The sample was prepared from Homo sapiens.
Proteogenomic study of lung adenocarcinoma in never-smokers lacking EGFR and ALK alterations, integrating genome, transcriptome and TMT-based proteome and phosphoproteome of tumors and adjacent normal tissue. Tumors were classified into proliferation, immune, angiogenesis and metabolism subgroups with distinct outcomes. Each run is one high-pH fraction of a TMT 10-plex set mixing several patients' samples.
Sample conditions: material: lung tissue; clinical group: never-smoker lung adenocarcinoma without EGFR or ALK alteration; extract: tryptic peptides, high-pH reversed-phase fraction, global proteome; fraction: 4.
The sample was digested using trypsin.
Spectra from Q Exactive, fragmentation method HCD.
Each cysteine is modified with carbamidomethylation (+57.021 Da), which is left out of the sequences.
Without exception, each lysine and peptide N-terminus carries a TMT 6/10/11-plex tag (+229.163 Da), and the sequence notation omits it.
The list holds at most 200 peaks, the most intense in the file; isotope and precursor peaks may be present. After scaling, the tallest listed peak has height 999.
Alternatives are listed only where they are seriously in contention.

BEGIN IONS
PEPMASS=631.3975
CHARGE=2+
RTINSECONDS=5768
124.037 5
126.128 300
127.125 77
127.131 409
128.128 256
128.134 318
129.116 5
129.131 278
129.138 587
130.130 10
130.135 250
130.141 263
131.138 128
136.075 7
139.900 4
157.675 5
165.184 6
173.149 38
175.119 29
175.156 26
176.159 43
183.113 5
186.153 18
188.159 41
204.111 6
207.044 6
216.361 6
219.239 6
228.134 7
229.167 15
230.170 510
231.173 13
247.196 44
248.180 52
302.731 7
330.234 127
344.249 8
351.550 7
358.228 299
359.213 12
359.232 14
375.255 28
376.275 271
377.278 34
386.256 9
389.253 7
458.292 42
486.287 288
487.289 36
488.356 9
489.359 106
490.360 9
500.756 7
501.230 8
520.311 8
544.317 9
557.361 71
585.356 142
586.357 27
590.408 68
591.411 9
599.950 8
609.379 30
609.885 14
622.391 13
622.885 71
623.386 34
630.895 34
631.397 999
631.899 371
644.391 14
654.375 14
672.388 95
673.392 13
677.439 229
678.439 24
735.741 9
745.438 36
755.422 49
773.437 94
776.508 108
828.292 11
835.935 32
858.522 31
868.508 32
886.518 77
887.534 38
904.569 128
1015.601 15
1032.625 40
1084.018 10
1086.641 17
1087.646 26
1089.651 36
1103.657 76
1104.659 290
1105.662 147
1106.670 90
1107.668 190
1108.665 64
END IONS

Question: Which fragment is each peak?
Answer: 376.275 y1 +K, 489.359 y2 +L, 590.408 y3 +T, 677.439 y4 +S, 776.508 y5 +V, 904.569 y6 +Q, 358.228 b1 +Q, 486.287 b2 +Q, 585.356 b3 +V, 672.388 b4 +S, 773.437 b5 +T, 886.518 b6 +L, 887.534 y6-NH3, 654.375 b4-H2O, 755.422 b5-H2O, 868.508 b6-H2O, 330.234 a1, 458.292 a2, 557.361 a3, 644.391 a4, 745.438 a5, 858.522 a6, 622.391 precursor-H2O++, 622.885 precursor-NH3++, 631.397 precursor++, 228.134 int QV, 230.170 intact tag, 126.128 reporter ion, 127.125 reporter ion, 127.131 reporter ion, 128.128 reporter ion, 128.134 reporter ion, 129.131 reporter ion, 129.138 reporter ion, 130.130 reporter ion, 130.135 reporter ion, 130.141 reporter ion, 131.138 reporter ion, 231.173 intact tag 13C, 359.232 b1 13C, 377.278 y1 13C, 487.289 b2 13C, 490.360 y2 13C, 586.357 b3 13C, 591.411 y3 13C, 623.386 precursor-NH3++ 13C, 631.899 precursor++ 13C, 673.392 b4 13C, 678.439 y4 13C

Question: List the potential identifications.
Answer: QQVSTLK
Estimated confidence: 0.99

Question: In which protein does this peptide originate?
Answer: General vesicular transport factor p115 (USO1, O60763), residues 671 to 677.

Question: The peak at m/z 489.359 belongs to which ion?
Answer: The m/z 489.359 peak is y2, meaning the last 2 residues (LK), charge 1+.

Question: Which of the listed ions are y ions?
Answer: y1, y2, y3, y4, y5 and y6.

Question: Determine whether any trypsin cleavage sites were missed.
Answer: No missed sites.